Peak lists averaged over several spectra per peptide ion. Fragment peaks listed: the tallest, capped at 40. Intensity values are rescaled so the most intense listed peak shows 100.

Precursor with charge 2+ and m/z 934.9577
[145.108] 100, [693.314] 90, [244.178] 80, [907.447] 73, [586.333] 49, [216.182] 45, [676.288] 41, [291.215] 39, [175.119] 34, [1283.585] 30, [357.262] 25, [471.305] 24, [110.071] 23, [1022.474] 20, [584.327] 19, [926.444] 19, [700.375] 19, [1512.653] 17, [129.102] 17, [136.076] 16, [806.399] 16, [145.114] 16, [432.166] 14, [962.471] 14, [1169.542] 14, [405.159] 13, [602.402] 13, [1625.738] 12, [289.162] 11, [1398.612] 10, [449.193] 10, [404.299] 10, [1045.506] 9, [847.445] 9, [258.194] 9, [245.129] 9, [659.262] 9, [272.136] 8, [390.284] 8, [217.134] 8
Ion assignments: 145.108 [tag ion] | 175.119 [y1] | 216.182 [a1] | 217.134 [PF-CO internal] | 244.178 [b1] | 245.129 [PF internal] | 272.136 [y2-NH3] | 289.162 [y2] | 357.262 [b2] | 405.159 [PFC(+57.02) internal] | 432.166 [y3-NH3] | 449.193 [y3] | 471.305 [b3] | 586.333 [b4] | 676.288 [y5-NH3] | 693.314 [y5] | 700.375 [b5] | 806.399 [y6] | 847.445 [b6] | 907.447 [y7] | 926.444 [prec-NH3²⁺] | 962.471 [b7] | 1022.474 [y8] | 1045.506 [b8-H2O] | 1169.542 [y9] | 1283.585 [y10] | 1398.612 [y11] | 1512.653 [y12] | 1625.738 [y13]
Proposed sequence: (+144.10)-VINDNFDTLPFC(+57.02)NR (0.99)
Formula: C79[13C]3H125N22[15N]O25S

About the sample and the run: This sample is of Plasmodium falciparum origin. Precursors were fragmented using HCD.